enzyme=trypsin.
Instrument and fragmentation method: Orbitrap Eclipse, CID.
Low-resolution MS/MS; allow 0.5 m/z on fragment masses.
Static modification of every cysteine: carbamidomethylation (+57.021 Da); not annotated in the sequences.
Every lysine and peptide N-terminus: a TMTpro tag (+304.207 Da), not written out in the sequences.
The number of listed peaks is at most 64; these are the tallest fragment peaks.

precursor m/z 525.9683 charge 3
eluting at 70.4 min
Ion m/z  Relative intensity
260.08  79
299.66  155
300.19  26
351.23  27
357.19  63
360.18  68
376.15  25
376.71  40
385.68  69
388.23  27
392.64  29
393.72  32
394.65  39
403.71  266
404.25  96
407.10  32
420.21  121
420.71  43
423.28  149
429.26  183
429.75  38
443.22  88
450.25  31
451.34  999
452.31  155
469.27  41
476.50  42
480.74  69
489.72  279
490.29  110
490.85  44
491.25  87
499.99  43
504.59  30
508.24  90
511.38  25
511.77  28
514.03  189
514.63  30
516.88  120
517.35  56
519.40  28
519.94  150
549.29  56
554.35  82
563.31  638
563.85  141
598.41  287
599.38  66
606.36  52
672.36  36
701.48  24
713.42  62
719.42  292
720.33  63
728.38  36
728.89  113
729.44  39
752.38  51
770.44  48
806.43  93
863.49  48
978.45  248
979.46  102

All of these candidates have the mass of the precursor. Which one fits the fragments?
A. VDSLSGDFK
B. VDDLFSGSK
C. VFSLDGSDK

A, sequence VDSLSGDFK.

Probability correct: 0.99
Marked peaks: 299.66: y2 2+; 357.19: y3 2+; 360.18: b4 2+; 385.68: y4 2+; 403.71: b5 2+; 404.25: b1; 420.21: y5-H2O 2+; 423.28: b6-H2O 2+; 429.26: y5 2+; 451.34: y1; 452.31: y1 M+1; 489.72: b7 2+; 519.40: b2; 519.94: parent-H2O 3+; 554.35: b8-H2O 2+; 563.31: b8 2+; 598.41: y2; 599.38: y2 M+1; 606.36: b3; 713.42: y3; 719.42: b4; 720.33: b4 M+1; 752.38: y4-H2O; 770.44: y4; 806.43: b5; 863.49: b6; 978.45: b7; 979.46: b7 M+1